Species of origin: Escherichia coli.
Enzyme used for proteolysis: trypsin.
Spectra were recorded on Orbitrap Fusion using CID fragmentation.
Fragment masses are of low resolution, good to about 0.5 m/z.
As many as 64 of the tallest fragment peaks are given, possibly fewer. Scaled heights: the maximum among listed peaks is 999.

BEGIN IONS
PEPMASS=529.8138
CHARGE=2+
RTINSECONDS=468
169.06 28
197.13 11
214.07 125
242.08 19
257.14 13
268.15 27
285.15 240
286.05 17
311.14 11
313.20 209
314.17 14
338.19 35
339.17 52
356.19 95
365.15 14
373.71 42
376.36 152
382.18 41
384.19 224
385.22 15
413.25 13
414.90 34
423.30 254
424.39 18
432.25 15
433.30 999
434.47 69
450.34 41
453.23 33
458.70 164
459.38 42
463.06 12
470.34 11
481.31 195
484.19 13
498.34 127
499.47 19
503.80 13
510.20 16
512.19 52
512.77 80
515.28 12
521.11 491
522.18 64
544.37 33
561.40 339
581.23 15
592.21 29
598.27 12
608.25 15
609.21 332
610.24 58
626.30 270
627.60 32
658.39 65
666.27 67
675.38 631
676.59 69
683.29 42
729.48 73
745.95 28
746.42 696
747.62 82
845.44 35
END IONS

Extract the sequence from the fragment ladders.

The 2+ precursor ion, m/z 529.8138, has neutral mass 1057.613 Da.

Take water plus a proton (19.018) as the start and read the y series from the C-terminus:
y1 376.36: +357.34 = K(+229.16)
y2 433.30: +56.94 = G
y3 561.40: +128.10 = Q
y4 675.38: +113.98 = N
y5 746.42: +71.04 = A
y6 845.44: +99.02 = V
What remains between the final y ion and the whole peptide (MH+)? 213.18 = a gap (could be G + R, or N + V, in either order)

b series, N-terminal end first, starting from the mass of a proton (1.007):
b ion 214.07: +213.06 = a gap (could be G + R, or N + V, in either order)
b ion 313.20: +99.13 = V
b ion 384.19: +70.99 = A
b ion 498.34: +114.15 = N
b ion 626.30: +127.96 = Q
b ion 683.29: +56.99 = G
How far from the last b ion to MH+ minus water? 357.32 = K(+229.16)

Result: (213.06 Da)VANQGK(+229.16), incomplete where a mass is shown.

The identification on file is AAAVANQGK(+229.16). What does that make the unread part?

Gap 213.06 -> AAA (213.111)
Its calculated mass is 1057.608 Da, and the precursor gives 1057.613.

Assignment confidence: 0.99
Labelled peaks: y2 at 433.30; y5 at 746.42; y4 at 675.38; prec-H2O 2+ at 521.11; y3 at 561.40; b7 at 626.30; y6 2+ at 423.30; a4 at 285.15; b5 at 384.19; b4 at 313.20; b6-NH3 at 481.31; y7 2+ at 458.70; y1 at 376.36; b6 at 498.34; b3 at 214.07; a5 at 356.19; y5 isotope at 747.62; y5-NH3 at 729.48; y2 isotope at 434.47; b8-NH3 at 666.27; y4-NH3 at 658.39; b8 at 683.29; y5 2+ at 373.71; y4 2+ at 338.19; y6 at 845.44; y3-NH3 at 544.37; b6 isotope at 499.47; b5 isotope at 385.22